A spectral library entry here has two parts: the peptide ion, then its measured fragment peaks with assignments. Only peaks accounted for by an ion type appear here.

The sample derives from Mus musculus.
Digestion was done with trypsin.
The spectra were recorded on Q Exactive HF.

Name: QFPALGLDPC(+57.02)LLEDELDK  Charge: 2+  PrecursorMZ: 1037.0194
147.113 -- 12.9 [y(1)+]; 248.139 -- 60.6 [a(2)+]; 262.139 -- 26.4 [y(2)+]; 276.133 -- 21.3 [b(2)+]
326.170 -- 13.0 [int LDP]; 339.205 -- 33.0 [int PALG]; 356.161 -- 71.8 [b(3)-NH3+]; 371.174 -- 47.8 [int PC(+57.02)L]
373.184 -- 14.4 [b(3)+]; 375.224 -- 13.1 [y(3)+]; 426.216 -- 19.1 [b(4)-H2O+]; 427.198 -- 44.8 [b(4)-NH3+]
484.257 -- 28.6 [int PC(+57.02)LL]; 504.269 -- 25.7 [y(4)+]; 567.311 -- 48.6 [int PALGLD]; 619.291 -- 35.8 [y(5)+]
728.328 -- 34.6 [int PC(+57.02)LLED]; 748.335 -- 29.5 [y(6)+]; 824.417 -- 15.5 [b(8)-H2O+]; 861.422 -- 26.9 [y(7)+]
1081.525 -- 26.3 [b(10)-H2O+]; 1231.585 -- 100.0 [y(10)+]; 1346.625 -- 20.3 [y(11)+]
Reliability: 99%